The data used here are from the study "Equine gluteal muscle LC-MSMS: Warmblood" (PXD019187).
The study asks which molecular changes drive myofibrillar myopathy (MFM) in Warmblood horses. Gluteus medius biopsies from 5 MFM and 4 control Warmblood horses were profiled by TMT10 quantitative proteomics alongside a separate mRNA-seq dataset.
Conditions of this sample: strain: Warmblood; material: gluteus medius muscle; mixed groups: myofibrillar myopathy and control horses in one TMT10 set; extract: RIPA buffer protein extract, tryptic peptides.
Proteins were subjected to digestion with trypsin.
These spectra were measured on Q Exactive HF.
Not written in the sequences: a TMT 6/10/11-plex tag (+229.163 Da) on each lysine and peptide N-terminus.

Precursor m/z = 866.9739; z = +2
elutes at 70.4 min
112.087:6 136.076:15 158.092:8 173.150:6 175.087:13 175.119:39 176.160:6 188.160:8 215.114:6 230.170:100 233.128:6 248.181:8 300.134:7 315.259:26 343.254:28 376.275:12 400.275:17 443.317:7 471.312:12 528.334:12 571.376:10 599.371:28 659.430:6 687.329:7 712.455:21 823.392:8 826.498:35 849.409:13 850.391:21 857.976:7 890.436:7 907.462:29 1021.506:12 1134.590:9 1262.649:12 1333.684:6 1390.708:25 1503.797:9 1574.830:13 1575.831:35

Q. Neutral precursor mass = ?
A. Multiplying (m/z − 1.00728) by 2 gives a neutral mass of 1731.933 Da.

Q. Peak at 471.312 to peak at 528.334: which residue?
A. The distance between the peaks is 57.022, which fits the residue mass of glycine (G), 57.021.

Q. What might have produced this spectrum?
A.
- LGAGALNPGSYASLGR - 99%

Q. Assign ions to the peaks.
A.
112.087,R-NH3 immonium
136.076,Y immonium
158.092,y1-NH3+
175.119,y1+
215.114,y2-NH3+
230.170,tag ion
315.259,a1+
343.254,b1+
400.275,b2+
443.317,a3+
471.312,b3+
528.334,b4+
571.376,a5+
599.371,b5+
712.455,b6+
826.498,b7+
857.976,precursor-H2O++
890.436,y9-NH3+
907.462,y9+
1021.506,y10+
1134.590,y11+
1262.649,y13+
1333.684,y14+
1390.708,y15+

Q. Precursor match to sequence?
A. Calculated m/z: 866.9808; error: -8.0 ppm.